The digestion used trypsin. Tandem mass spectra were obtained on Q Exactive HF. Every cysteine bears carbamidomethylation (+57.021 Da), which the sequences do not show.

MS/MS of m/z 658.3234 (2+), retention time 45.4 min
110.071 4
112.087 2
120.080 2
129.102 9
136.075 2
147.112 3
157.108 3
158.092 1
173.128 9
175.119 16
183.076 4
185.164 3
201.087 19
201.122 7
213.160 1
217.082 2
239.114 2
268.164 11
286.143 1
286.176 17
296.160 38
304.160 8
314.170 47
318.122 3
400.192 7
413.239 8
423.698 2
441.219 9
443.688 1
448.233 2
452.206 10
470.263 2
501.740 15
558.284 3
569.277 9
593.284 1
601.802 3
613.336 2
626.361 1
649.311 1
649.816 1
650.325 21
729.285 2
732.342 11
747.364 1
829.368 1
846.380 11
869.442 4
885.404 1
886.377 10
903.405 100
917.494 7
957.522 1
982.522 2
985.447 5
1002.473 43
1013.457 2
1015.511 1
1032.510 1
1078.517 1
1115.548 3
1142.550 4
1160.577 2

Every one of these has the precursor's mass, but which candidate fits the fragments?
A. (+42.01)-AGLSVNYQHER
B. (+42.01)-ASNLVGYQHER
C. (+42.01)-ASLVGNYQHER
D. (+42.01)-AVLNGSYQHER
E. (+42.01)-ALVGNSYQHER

The answer is C. For the b and y ions, the match counts are 10 for A, 10 for B, 19 for C, 7 for D and 7 for E.

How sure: very high, 99%
Ions assigned: 110.071 [imm(H)]; 112.087 [imm(R-NH3)]; 136.075 [imm(Y)]; 157.108 [y1-H2O]; 158.092 [y1-NH3]; 173.128 [int. SL-CO]; 175.119 [y1]; 183.076 [b2-H2O]; 185.164 [int. LV-CO]; 201.087 [b2]; 201.122 [int. SL]; 213.160 [int. LV]; 286.176 [a3]; 296.160 [b3-H2O]; 304.160 [y2]; 314.170 [b3]; 413.239 [b4]; 423.698 [y6++]; 441.219 [y3]; 443.688 [y7-NH3++]; 452.206 [y7++]; 470.263 [b5]; 501.740 [y8++]; 558.284 [y9++]; 569.277 [y4]; 593.284 [y10-NH3++]; 601.802 [y10++]; 649.311 [p-H2O++]; 649.816 [p-NH3++]; 732.342 [y5]; 747.364 [b7]; 846.380 [y6]; 886.377 [y7-NH3]; 903.405 [y7]; 985.447 [y8-NH3]; 1002.473 [y8]; 1115.548 [y9]
Likely interfering peptide: RQDILNELCR, charge 2, m/z 658.84; its peaks: 400.192 [b3]; 448.233 [y3]; 626.361 [b5]; 869.442 [b7]; 1032.510 [y8]; 1160.577 [y9]